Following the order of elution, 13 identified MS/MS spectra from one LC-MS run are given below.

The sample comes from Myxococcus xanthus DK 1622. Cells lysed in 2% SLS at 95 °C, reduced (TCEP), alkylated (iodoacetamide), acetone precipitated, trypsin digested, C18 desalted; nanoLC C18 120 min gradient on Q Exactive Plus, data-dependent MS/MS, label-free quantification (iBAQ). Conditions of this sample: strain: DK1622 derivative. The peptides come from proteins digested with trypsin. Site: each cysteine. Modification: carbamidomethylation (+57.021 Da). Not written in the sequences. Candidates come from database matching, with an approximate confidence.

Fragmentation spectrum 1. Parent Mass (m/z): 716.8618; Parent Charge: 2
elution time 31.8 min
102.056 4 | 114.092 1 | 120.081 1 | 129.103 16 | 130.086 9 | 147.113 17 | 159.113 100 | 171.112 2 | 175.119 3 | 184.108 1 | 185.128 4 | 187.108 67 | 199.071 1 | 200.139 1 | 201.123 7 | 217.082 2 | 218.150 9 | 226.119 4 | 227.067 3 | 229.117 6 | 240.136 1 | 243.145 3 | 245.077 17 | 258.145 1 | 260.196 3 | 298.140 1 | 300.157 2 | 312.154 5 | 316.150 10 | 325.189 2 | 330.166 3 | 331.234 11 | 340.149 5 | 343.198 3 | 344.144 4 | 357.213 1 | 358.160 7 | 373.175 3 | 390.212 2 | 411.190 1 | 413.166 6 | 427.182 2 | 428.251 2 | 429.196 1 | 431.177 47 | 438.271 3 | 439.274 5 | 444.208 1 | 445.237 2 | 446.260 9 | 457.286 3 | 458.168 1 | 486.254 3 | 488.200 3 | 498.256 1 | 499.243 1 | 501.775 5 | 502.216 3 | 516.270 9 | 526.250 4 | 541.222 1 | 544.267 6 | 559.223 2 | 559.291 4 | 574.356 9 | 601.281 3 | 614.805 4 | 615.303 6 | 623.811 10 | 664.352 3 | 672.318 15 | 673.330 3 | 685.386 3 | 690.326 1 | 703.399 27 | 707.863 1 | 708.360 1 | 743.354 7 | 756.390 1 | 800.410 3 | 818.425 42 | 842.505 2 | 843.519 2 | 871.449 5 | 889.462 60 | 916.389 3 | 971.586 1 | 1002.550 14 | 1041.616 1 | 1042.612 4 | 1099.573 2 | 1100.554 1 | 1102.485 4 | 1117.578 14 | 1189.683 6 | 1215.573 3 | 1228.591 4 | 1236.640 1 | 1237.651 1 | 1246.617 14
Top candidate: SVEDIAN(deam)EKDLAK
Est. probability: 99%
What each peak is:
* 147.113 = y1
* 218.150 = y2
* 331.234 = y3
* 446.260 = y4
* 574.356 = y5
* 703.399 = y6
* 818.425 = y7
* 889.462 = y8
* 445.237 = y8++
* 1002.550 = y9
* 501.775 = y9++
* 1117.578 = y10
* 559.291 = y10++
* 1246.617 = y11
* 623.811 = y11++
* 187.108 = b2
* 316.150 = b3
* 431.177 = b4
* 544.267 = b5
* 615.303 = b6
* 1102.485 = b10
* 1215.573 = b11
* 129.103 = y1-H2O
* 130.086 = y1-NH3
* 200.139 = y2-H2O
* 201.123 = y2-NH3
* 428.251 = y4-H2O
* 685.386 = y6-H2O
* 343.198 = y6-H2O++
* 800.410 = y7-H2O
* 871.449 = y8-H2O
* 1099.573 = y10-H2O
* 1100.554 = y10-NH3
* 614.805 = y11-H2O++
* 298.140 = b3-H2O
* 413.166 = b4-H2O
* 526.250 = b5-H2O
* 159.113 = a2
* 516.270 = a5
* 707.863 = parent-H2O++
* 185.128 = internal IA
* 217.082 = internal ED-CO
* 227.067 = internal ED-H2O
* 229.117 = internal VE
* 240.136 = internal EK-H2O
* 245.077 = internal ED
* 258.145 = internal EK
* 300.157 = internal DIA
* 340.149 = internal EDI-H2O
* 344.144 = internal VED
* 357.213 = internal KDL
* 358.160 = internal EDI
* 373.175 = internal N(deam)EK
* 429.196 = internal EDIA
* 444.208 = internal AN(deam)EK
* 486.254 = internal EKDL
* 488.200 = internal N(deam)EKD
* 102.056 = Imm-E
* 708.360 = parent-H2O++ isotope

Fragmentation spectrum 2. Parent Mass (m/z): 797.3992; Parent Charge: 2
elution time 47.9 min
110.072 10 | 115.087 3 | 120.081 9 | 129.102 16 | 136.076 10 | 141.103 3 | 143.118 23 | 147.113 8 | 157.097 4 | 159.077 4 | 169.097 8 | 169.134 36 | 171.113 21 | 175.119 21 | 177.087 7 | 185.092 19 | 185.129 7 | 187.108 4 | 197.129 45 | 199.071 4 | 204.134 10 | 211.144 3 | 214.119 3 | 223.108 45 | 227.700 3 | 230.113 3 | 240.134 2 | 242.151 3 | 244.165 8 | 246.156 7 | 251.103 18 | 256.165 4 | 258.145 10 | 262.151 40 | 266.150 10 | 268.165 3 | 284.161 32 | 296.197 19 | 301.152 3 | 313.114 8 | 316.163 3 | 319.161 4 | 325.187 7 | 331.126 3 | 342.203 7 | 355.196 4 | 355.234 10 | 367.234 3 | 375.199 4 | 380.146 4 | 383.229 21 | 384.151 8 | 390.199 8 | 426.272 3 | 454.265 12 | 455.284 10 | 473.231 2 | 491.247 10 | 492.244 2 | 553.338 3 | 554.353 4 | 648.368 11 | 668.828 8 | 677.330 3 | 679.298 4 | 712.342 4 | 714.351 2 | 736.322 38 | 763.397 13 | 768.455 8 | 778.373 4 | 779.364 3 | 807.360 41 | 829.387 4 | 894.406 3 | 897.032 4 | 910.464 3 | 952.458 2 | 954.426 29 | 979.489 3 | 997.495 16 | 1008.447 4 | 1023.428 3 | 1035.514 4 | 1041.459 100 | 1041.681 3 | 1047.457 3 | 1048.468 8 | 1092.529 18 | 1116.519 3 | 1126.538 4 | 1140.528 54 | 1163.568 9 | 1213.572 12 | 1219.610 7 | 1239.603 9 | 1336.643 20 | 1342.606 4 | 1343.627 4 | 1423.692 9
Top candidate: AVSPVVSFAGTNSN(deam)SR
Est. probability: 90%
Other contenders: AVSPVVSFAGTN(deam)SNSR - 10%
What each peak is (first sequence):
* 175.119 = y1
* 262.151 = y2
* 679.298 = y6
* 736.322 = y7
* 807.360 = y8
* 954.426 = y9
* 1041.459 = y10
* 1140.528 = y11
* 1239.603 = y12
* 1336.643 = y13
* 668.828 = y13++
* 1423.692 = y14
* 712.342 = y14++
* 171.113 = b2
* 258.145 = b3
* 355.196 = b4
* 454.265 = b5
* 553.338 = b6
* 240.134 = b3-H2O
* 143.118 = a2
* 426.272 = a5
* 157.097 = internal SP-CO
* 159.077 = internal GT
* 169.097 = internal VS-H2O
* 169.134 = internal PV-CO
* 185.092 = internal SP
* 187.108 = internal VS
* 197.129 = internal PV
* 230.113 = internal AGT
* 266.150 = internal VSP-H2O
* 284.161 = internal VSP
* 296.197 = internal PVV
* 383.229 = internal VSPV
* 120.081 = Imm-F

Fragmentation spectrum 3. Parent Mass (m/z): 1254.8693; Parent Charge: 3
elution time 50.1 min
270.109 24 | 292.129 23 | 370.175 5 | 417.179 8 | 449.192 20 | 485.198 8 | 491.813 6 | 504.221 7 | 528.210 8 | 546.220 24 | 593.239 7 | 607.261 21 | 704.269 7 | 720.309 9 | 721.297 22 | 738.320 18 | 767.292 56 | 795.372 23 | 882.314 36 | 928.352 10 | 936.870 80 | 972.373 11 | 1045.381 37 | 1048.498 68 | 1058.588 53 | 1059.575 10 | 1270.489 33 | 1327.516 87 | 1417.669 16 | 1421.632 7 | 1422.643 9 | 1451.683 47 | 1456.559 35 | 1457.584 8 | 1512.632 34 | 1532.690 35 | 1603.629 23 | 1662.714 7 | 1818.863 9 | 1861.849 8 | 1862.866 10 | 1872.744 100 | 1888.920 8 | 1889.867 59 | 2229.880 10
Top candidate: AYGFGNQPGRPGSGAN(deam)GQTAPGDFEGPQYDCGTGGCR picked at isotope +1
Est. probability: 90%
What each peak is:
* 449.192 = y4
* 607.261 = y6
* 767.292 = y7
* 882.314 = y8
* 1045.381 = y9
* 1270.489 = y11
* 1327.516 = y12
* 1456.559 = y13
* 1603.629 = y14
* 1872.744 = y17
* 936.870 = y17++
* 972.373 = y18++
* 2229.880 = y21
* 1512.632 = y30++
* 292.129 = b3
* 738.320 = b7
* 1048.498 = b10
* 1417.669 = b15
* 1532.690 = b16
* 1889.867 = b20
* 928.352 = y17-NH3++
* 593.239 = b6-NH3
* 720.309 = b7-H2O
* 721.297 = b7-NH3
* 1861.849 = a20
* 270.109 = internal PGD
* 370.175 = internal PGSGA
* 417.179 = internal PGDF
* 485.198 = internal PGSGAN(deam)
* 546.220 = internal PGDFE
* 1862.866 = a20 isotope

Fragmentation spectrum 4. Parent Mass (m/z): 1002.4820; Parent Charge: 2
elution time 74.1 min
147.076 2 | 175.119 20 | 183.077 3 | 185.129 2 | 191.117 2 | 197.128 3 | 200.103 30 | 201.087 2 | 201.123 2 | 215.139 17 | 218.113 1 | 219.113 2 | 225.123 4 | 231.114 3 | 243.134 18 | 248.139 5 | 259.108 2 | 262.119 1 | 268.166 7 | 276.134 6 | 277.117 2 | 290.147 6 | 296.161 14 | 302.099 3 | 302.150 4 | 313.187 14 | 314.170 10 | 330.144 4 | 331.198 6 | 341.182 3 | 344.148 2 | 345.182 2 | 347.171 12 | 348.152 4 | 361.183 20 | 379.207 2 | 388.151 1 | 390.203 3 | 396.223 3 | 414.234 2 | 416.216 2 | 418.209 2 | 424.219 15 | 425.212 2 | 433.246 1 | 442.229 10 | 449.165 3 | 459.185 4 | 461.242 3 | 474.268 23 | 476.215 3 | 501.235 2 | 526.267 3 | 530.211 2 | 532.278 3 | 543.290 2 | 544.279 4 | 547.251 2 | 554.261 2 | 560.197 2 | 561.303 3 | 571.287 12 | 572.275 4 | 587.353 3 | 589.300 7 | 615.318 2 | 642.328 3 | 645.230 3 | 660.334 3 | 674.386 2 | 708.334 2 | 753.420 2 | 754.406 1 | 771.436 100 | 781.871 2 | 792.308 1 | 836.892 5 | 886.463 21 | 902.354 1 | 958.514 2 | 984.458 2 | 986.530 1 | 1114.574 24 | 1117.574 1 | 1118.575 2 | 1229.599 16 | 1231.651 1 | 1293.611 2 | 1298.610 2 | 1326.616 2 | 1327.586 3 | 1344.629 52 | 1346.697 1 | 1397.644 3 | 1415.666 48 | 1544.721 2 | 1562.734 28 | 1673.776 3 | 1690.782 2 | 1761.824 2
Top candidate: ELAQFAN(deam)DLDDPSIIADR
Est. probability: 99%
What each peak is:
* 175.119 = y1
* 290.147 = y2
* 361.183 = y3
* 474.268 = y4
* 587.353 = y5
* 674.386 = y6
* 771.436 = y7
* 886.463 = y8
* 1114.574 = y10
* 1229.599 = y11
* 1344.629 = y12
* 1415.666 = y13
* 708.334 = y13++
* 1562.734 = y14
* 781.871 = y14++
* 1690.782 = y15
* 1761.824 = y16
* 243.134 = b2
* 314.170 = b3
* 442.229 = b4
* 589.300 = b5
* 660.334 = b6
* 753.420 = y7-H2O
* 754.406 = y7-NH3
* 984.458 = y9-NH3
* 1326.616 = y12-H2O
* 1397.644 = y13-H2O
* 1544.721 = y14-H2O
* 1673.776 = y15-NH3
* 836.892 = y15-H2O++
* 225.123 = b2-H2O
* 296.161 = b3-H2O
* 424.219 = b4-H2O
* 571.287 = b5-H2O
* 572.275 = b5-NH3
* 642.328 = b6-H2O
* 215.139 = a2
* 414.234 = a4
* 561.303 = a5
* 185.129 = internal LA
* 191.117 = internal FA-CO
* 200.103 = internal AQ
* 201.123 = internal SI
* 219.113 = internal FA
* 248.139 = internal QF-CO
* 276.134 = internal QF
* 302.099 = internal AN(deam)D
* 313.187 = internal LAQ
* 344.148 = internal N(deam)DL
* 347.171 = internal AQF
* 418.209 = internal AQFA
* 449.165 = internal FAN(deam)D

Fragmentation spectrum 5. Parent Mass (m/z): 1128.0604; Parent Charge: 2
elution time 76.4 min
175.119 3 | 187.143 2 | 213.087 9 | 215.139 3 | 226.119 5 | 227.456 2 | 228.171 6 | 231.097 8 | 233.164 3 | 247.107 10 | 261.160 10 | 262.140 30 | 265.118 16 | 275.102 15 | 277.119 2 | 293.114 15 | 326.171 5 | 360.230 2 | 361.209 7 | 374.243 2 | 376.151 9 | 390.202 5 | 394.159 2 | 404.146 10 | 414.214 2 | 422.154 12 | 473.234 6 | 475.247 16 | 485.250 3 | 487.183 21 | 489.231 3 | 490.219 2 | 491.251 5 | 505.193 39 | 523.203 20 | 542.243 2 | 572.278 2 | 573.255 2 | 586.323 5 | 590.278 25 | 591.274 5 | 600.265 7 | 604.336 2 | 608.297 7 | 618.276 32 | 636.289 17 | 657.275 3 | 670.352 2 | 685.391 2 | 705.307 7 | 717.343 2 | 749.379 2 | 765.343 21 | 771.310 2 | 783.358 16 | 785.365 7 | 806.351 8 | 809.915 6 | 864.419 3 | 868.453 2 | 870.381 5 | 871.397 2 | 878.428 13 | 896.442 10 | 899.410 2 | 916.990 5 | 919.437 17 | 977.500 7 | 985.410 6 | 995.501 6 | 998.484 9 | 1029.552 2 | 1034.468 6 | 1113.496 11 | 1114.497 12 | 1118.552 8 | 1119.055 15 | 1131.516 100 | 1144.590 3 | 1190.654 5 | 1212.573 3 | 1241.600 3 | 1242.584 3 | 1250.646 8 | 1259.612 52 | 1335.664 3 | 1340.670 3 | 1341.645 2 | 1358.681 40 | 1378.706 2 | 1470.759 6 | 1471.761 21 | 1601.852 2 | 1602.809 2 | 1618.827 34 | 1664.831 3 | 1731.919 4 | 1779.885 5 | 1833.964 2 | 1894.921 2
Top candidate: EYETIFLVKPDLTDDNVDK picked at isotope +1
Est. probability: 99%
What each peak is:
* 262.140 = y2
* 361.209 = y3
* 475.247 = y4
* 590.278 = y5
* 705.307 = y6
* 806.351 = y7
* 919.437 = y8
* 1034.468 = y9
* 1131.516 = y10
* 1259.612 = y11
* 1358.681 = y12
* 1471.761 = y13
* 1618.827 = y14
* 809.915 = y14++
* 1731.919 = y15
* 916.990 = y16++
* 293.114 = b2
* 422.154 = b3
* 523.203 = b4
* 636.289 = b5
* 783.358 = b6
* 896.442 = b7
* 995.501 = b8
* 1335.664 = b11
* 1664.831 = b14
* 1779.885 = b15
* 573.255 = y5-NH3
* 1113.496 = y10-H2O
* 1114.497 = y10-NH3
* 1241.600 = y11-H2O
* 1242.584 = y11-NH3
* 1340.670 = y12-H2O
* 1341.645 = y12-NH3
* 275.102 = b2-H2O
* 404.146 = b3-H2O
* 505.193 = b4-H2O
* 618.276 = b5-H2O
* 765.343 = b6-H2O
* 878.428 = b7-H2O
* 977.500 = b8-H2O
* 265.118 = a2
* 394.159 = a3
* 608.297 = a5
* 1118.552 = parent-H2O++
* 1119.055 = parent-NH3++
* 187.143 = internal TI-CO
* 213.087 = internal PD
* 215.139 = internal TI
* 228.171 = internal VK
* 231.097 = internal ET
* 233.164 = internal IF-CO
* 261.160 = internal IF
* 326.171 = internal PDL
* 360.230 = internal FLV
* 374.243 = internal IFL
* 491.251 = internal ETIF
* 542.243 = internal PDLTD
* 657.275 = internal PDLTDD

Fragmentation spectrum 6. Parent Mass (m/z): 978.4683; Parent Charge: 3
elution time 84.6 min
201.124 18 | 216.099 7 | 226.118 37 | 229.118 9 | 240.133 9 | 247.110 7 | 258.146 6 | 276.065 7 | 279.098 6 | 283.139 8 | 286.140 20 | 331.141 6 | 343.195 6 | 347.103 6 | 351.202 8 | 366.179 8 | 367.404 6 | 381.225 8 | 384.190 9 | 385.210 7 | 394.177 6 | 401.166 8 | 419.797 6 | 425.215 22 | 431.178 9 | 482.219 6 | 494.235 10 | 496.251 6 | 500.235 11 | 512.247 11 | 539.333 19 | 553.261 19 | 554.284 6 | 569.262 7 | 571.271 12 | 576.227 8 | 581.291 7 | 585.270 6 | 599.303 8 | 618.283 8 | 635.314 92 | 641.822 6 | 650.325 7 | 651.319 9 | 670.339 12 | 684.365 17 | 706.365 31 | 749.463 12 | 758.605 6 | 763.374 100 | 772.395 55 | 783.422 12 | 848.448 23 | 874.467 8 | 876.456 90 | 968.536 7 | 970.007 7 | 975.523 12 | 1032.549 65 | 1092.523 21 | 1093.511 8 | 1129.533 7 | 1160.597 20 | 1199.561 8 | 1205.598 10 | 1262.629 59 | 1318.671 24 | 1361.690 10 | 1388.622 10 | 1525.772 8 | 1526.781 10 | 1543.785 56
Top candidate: VEGVDVAICDACVPQGTQGVLGAPFSER picked at isotope +2
Est. probability: 99%
What each peak is:
* 635.314 = y5
* 763.374 = y7
* 876.456 = y8
* 975.523 = y9
* 1032.549 = y10
* 1160.597 = y11
* 1318.671 = y13
* 1543.785 = y15
* 772.395 = y15++
* 229.118 = b2
* 286.140 = b3
* 385.210 = b4
* 500.235 = b5
* 599.303 = b6
* 670.339 = b7
* 783.422 = b8
* 1129.533 = b11
* 1388.622 = b13
* 618.283 = y5-NH3
* 651.319 = y13-NH3++
* 1525.772 = y15-H2O
* 482.219 = b5-H2O
* 581.291 = b6-H2O
* 201.124 = a2
* 258.146 = a3
* 226.118 = internal PQ
* 276.065 = internal CD
* 283.139 = internal PQG
* 331.141 = internal ACV
* 347.103 = internal CDA
* 384.190 = internal PQGT
* 401.166 = internal EGVD
* 512.247 = internal PQGTQ
* 1526.781 = y15-H2O isotope

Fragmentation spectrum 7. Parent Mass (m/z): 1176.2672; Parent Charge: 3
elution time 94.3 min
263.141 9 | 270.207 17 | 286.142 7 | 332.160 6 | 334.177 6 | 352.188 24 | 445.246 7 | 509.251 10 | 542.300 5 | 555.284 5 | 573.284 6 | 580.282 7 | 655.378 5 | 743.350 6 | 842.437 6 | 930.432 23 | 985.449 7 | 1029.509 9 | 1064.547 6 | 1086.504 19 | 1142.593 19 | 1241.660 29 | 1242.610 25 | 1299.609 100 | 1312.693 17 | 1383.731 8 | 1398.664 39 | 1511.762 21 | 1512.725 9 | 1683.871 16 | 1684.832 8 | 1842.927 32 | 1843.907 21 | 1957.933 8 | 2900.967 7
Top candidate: TTTSSLMAHVLVAAGKDPSFLVGGVTQNYAGNYR picked at isotope +1
Est. probability: 99%
What each peak is:
* 509.251 = y4
* 580.282 = y5
* 743.350 = y6
* 985.449 = y8
* 1086.504 = y9
* 1242.610 = y11
* 1299.609 = y12
* 1398.664 = y13
* 1511.762 = y14
* 1842.927 = y17
* 1957.933 = y18
* 930.432 = b9
* 1029.509 = b10
* 1142.593 = b11
* 1241.660 = b12
* 1312.693 = b13
* 1383.731 = b14
* 1683.871 = b17
* 842.437 = b17++
* 1064.547 = b21++
* 286.142 = b3-H2O
* 573.284 = b6-H2O
* 332.160 = internal PSF
* 445.246 = internal PSFL

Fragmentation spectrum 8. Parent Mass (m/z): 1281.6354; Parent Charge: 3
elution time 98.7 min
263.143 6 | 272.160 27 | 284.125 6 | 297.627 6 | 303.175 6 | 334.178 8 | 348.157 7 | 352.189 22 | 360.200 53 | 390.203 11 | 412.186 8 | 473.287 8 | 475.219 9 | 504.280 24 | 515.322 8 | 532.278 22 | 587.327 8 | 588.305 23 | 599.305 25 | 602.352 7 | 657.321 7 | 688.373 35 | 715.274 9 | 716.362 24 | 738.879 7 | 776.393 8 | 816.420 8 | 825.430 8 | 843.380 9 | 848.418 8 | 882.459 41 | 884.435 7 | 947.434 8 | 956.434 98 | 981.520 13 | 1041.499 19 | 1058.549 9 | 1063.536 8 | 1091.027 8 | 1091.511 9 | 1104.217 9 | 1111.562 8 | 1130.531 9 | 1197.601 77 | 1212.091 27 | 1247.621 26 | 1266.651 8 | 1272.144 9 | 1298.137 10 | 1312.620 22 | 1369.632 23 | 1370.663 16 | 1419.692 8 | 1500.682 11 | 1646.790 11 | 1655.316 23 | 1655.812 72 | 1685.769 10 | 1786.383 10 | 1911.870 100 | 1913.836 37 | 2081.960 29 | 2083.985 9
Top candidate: LASPYPFTELQTAGLAVGLPEGQMGN(deam)SEVGHTNIGAGR picked at isotope +2
Est. probability: 90%
What each peak is:
* 303.175 = y3
* 360.200 = y4
* 473.287 = y5
* 587.327 = y6
* 688.373 = y7
* 825.430 = y8
* 882.459 = y9
* 981.520 = y10
* 1197.601 = y12
* 599.305 = y12++
* 1312.620 = y13
* 1369.632 = y14
* 1500.682 = y15
* 1685.769 = y17
* 843.380 = y17++
* 1911.870 = y19
* 956.434 = y19++
* 2081.960 = y21
* 1041.499 = y21++
* 1091.027 = y22++
* 1655.316 = y33++
* 272.160 = b3
* 532.278 = b5
* 776.393 = b7
* 1247.621 = b11
* 1419.692 = b13
* 947.434 = y19-H2O++
* 1646.790 = y33-NH3++
* 504.280 = a5
* 284.125 = internal PEG
* 348.157 = internal SPY
* 412.186 = internal PEGQ
* 475.219 = internal PFTE
* 588.305 = internal PFTEL
* 716.362 = internal PFTELQ
* 1655.812 = y33++ isotope

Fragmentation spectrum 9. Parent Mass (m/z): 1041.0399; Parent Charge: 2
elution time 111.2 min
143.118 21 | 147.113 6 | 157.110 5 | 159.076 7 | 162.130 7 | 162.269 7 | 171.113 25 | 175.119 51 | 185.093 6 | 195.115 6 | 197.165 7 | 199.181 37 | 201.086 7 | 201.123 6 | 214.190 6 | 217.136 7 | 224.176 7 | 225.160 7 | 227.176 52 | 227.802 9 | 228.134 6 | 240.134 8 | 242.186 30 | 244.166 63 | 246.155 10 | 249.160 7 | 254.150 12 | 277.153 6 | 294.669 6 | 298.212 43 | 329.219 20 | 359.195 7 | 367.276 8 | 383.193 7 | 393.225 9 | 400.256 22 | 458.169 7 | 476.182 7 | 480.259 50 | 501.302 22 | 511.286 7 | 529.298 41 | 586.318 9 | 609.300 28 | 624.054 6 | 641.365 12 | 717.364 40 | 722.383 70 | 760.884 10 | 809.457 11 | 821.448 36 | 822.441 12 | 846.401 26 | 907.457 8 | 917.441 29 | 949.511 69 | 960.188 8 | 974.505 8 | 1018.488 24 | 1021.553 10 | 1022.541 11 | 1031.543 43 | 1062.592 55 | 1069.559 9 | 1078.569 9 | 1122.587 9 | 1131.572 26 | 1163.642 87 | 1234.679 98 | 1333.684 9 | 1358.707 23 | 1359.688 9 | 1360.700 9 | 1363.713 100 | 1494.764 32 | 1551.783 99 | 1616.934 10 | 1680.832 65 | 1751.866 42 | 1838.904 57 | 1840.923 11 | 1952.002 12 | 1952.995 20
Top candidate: KLSAEGMEATLQVLESFAR picked at isotope +1
Est. probability: 99%
What each peak is:
* 175.119 = y1
* 246.155 = y2
* 393.225 = y3
* 480.259 = y4
* 609.300 = y5
* 722.383 = y6
* 821.448 = y7
* 949.511 = y8
* 1062.592 = y9
* 1163.642 = y10
* 1234.679 = y11
* 1363.713 = y12
* 1494.764 = y13
* 1551.783 = y14
* 1680.832 = y15
* 1751.866 = y16
* 1838.904 = y17
* 242.186 = b2
* 329.219 = b3
* 400.256 = b4
* 529.298 = b5
* 586.318 = b6
* 717.364 = b7
* 846.401 = b8
* 917.441 = b9
* 1018.488 = b10
* 1131.572 = b11
* 1358.707 = b13
* 157.110 = y1-H2O
* 224.176 = b2-H2O
* 225.160 = b2-NH3
* 511.286 = b5-H2O
* 214.190 = a2
* 501.302 = a5
* 1031.543 = parent-H2O++
* 159.076 = internal SA
* 201.086 = internal AE
* 201.123 = internal LS
* 228.134 = internal QV

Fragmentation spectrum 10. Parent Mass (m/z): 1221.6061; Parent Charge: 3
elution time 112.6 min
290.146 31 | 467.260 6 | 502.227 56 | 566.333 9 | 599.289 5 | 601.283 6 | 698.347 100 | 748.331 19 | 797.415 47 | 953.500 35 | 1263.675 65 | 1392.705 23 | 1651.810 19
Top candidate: STLFNALSAAGAQAANYPFCTIEPNVGVVPVPDDR picked at isotope +1
Est. probability: 90%
What each peak is:
* 290.146 = y2
* 502.227 = y4
* 698.347 = y6
* 797.415 = y7
* 953.500 = y9
* 1263.675 = y12
* 1392.705 = y13
* 1651.810 = b17
* 467.260 = internal PNVGV
* 566.333 = internal PNVGVV
* 748.331 = internal PFCTIE

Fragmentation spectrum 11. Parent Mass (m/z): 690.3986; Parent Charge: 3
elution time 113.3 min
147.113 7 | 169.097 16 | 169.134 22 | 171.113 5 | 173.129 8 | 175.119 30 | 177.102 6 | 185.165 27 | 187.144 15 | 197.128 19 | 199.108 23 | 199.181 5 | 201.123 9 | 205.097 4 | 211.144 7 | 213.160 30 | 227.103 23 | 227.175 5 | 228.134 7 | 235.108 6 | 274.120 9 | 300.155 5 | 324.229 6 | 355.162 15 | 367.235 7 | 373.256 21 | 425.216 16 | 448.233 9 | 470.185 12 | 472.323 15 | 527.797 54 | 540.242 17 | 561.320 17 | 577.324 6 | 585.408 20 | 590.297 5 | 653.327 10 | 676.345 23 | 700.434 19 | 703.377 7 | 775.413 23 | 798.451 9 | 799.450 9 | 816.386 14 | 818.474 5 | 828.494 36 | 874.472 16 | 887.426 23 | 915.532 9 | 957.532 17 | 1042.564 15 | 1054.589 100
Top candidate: GSFGQLLLVVPEQDLVVVR picked at isotope +1
Est. probability: 99%
What each peak is:
* 175.119 = y1
* 373.256 = y3
* 472.323 = y4
* 585.408 = y5
* 700.434 = y6
* 828.494 = y7
* 957.532 = y8
* 1054.589 = y9
* 527.797 = y9++
* 590.297 = b6
* 703.377 = b7
* 915.532 = b9
* 274.120 = b3-H2O
* 798.451 = b8-H2O
* 169.134 = internal VP-CO
* 177.102 = internal FG-CO
* 185.165 = internal LV-CO
* 197.128 = internal VP
* 199.108 = internal PE-CO
* 199.181 = internal LL-CO
* 205.097 = internal FG
* 213.160 = internal LV
* 227.103 = internal PE
* 227.175 = internal LL
* 235.108 = internal SF
* 355.162 = internal PEQ
* 470.185 = internal PEQD
* 799.450 = b8-H2O isotope

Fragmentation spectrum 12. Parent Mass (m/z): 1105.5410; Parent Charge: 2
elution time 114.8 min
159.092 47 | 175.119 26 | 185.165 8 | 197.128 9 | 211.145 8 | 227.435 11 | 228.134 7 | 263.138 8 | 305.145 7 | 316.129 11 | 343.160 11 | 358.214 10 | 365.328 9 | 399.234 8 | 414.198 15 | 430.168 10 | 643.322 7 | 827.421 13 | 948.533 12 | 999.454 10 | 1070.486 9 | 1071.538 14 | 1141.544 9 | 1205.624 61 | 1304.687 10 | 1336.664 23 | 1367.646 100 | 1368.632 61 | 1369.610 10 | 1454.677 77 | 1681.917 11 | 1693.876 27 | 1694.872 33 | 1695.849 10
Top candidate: LVWENLSPEAAGDFFTAWR picked at isotope +1
Est. probability: 90%
What each peak is:
* 175.119 = y1
* 827.421 = y6
* 999.454 = y8
* 1070.486 = y9
* 1141.544 = y10
* 1367.646 = y12
* 1454.677 = y13
* 399.234 = b3
* 185.165 = a2
* 228.134 = internal NL
* 316.129 = internal WE
* 159.092 = Imm-W

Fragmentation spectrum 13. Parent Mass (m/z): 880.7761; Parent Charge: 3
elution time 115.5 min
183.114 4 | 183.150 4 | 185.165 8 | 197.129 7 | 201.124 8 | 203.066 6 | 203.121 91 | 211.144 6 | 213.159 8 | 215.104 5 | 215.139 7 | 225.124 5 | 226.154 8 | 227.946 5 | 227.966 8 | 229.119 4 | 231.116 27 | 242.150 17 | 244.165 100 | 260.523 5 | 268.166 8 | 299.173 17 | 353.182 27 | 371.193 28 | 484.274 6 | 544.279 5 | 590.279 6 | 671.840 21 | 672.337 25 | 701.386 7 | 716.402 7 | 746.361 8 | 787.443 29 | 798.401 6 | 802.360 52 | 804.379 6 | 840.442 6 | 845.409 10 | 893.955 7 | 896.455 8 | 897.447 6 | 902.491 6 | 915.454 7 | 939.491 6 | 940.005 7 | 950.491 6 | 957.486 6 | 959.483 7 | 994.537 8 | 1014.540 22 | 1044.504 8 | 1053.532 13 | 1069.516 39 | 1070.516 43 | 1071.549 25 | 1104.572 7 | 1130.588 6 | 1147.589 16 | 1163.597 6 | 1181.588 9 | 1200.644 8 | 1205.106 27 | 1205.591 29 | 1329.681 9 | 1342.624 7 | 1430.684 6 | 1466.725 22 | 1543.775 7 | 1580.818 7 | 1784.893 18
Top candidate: MVDSTDLAQVLHEANDIAQSVVQR picked at isotope +1
Est. probability: 90%
What each peak is:
* 716.402 = y6
* 787.443 = y7
* 1200.644 = y11
* 1329.681 = y12
* 1466.725 = y13
* 939.491 = y17++
* 1053.532 = y19++
* 1147.589 = y21++
* 1205.106 = y22++
* 231.116 = b2
* 804.379 = b15-NH3++
* 203.121 = a2
* 299.173 = internal AQV